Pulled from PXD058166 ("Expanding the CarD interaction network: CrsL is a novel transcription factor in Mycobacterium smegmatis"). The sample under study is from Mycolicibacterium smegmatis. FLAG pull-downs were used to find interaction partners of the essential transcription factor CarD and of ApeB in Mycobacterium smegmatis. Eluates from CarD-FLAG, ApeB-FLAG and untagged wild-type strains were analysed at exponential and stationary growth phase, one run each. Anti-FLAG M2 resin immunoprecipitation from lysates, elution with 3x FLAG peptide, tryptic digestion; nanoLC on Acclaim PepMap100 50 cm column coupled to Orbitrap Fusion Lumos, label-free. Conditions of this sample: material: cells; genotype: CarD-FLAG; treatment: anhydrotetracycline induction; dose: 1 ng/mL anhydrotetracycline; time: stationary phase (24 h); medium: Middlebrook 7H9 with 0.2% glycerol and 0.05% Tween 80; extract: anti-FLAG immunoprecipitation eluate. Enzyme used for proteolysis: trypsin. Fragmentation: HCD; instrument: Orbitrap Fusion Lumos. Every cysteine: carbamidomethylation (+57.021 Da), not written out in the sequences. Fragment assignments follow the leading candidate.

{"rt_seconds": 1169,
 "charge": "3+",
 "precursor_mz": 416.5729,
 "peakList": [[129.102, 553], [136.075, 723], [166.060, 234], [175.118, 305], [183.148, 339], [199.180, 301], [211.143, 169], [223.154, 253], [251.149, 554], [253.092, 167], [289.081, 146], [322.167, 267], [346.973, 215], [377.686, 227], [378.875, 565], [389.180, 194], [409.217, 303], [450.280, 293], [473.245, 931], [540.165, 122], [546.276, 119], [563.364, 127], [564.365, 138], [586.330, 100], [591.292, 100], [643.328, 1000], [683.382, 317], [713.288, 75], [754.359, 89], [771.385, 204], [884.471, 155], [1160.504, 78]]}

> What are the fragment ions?
175.118 -> y1; 409.217 -> y3; 546.276 -> y4; 643.328 -> y5; 322.167 -> y5^2; 771.385 -> y6; 884.471 -> y7; 378.875 -> y9^3; 251.149 -> b2; 754.359 -> y6-17; 377.686 -> y6-17^2; 223.154 -> a2; 136.075 -> Imm-Y

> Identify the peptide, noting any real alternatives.
IHLLQPHYAR
Conf.: 0.99
Probable second peptide in the scan: KLAHLPLPNSR (3+), giving 450.280 -> b4; 473.245 -> y4; 563.364 -> b5; 586.330 -> y5; 683.382 -> y6